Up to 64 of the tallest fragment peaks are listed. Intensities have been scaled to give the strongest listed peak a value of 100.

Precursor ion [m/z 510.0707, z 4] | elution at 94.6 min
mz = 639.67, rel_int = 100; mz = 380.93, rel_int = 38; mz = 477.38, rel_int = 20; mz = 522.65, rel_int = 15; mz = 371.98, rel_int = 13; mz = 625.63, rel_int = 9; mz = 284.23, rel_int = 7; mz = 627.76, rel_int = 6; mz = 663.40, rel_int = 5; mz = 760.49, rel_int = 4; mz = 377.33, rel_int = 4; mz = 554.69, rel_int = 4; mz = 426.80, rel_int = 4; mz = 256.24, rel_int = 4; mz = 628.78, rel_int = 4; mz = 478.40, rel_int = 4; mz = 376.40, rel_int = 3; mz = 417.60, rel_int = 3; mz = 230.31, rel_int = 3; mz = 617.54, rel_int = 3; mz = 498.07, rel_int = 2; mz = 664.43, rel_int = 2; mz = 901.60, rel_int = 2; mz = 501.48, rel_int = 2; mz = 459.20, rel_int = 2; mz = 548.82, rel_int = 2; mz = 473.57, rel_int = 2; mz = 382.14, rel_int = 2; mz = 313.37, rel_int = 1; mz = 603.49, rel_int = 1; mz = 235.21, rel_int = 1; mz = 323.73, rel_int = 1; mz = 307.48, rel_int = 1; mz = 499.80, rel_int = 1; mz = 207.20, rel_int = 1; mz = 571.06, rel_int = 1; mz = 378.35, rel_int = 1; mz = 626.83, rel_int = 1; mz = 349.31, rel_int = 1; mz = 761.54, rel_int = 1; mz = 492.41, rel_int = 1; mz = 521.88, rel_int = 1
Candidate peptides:
1. (+229.16)-FPIVK(+229.16)PHPWTK(+229.16), probability 0.99
Mods: a TMT 6/10/11-plex tag on the N-terminus, a TMT 6/10/11-plex tag on K5 and a TMT 6/10/11-plex tag on K11
Monoisotopic mass: 2036.2544 Da
Cleavages seen: 6 of 10
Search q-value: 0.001
Measured neutral mass: 2036.254 Da
Fragment matches:
  639.67 b7(2+)
  380.93 y4(2+)
  477.38 y2
  522.65 b5(2+)
  371.98 y4-H2O(2+)
  663.40 y3
  760.49 y4
  377.33 b1
  478.40 y2 iso1
  376.40 y1
  664.43 y3 iso1
  378.35 b1 iso1
  761.54 y4 iso1

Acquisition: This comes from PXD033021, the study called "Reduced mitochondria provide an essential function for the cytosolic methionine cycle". The sample was prepared from Paratrimastix pyriformis. Experimental condition: material: cells; tmt channels: differential centrifugation subcellular fractions (LOPIT). Digest: trypsin. Instrument = Orbitrap Fusion; fragmentation = CID. Expect fragment mass errors of up to 0.5 m/z.